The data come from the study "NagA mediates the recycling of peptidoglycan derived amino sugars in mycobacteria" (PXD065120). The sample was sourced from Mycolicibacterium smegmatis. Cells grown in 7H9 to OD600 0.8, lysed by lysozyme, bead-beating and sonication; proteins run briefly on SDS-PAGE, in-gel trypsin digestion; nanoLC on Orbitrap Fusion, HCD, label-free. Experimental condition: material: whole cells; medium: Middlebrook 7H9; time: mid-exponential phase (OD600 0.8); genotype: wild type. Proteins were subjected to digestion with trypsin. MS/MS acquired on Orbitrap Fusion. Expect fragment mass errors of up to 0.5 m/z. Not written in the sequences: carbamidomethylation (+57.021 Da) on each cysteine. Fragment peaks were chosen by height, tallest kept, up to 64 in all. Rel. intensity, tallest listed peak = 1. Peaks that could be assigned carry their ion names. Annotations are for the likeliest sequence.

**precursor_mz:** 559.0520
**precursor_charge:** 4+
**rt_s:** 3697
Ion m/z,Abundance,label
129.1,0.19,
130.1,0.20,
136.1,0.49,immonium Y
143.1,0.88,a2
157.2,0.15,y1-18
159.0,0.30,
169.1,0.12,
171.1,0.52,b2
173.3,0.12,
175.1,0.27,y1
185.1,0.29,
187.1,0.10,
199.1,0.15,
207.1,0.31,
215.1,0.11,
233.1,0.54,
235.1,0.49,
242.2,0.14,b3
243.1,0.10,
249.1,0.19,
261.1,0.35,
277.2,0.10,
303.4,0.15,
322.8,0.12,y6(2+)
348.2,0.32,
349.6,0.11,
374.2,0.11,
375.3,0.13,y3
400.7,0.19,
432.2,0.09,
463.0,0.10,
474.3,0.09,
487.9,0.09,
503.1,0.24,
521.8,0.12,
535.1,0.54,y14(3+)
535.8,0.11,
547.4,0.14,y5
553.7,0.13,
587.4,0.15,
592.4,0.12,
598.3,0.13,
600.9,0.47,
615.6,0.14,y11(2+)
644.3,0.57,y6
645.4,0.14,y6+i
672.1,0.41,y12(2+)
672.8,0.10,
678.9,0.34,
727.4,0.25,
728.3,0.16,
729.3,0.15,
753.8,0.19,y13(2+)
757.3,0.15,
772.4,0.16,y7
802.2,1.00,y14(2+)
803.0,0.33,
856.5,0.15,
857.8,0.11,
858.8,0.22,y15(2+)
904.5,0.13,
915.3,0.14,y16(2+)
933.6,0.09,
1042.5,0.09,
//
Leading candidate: AVAYLLPYIEAEKKPGDAER (99%)
Molecular formula: C102H161N25O31
Error: -0.1 ppm
Intensity explained: 43%
Bonds covered: 13 of 19
From protein: Methionine synthase (metH, A0QZX6)
Organism: Mycolicibacterium smegmatis
Observed mass: 2232.179 Da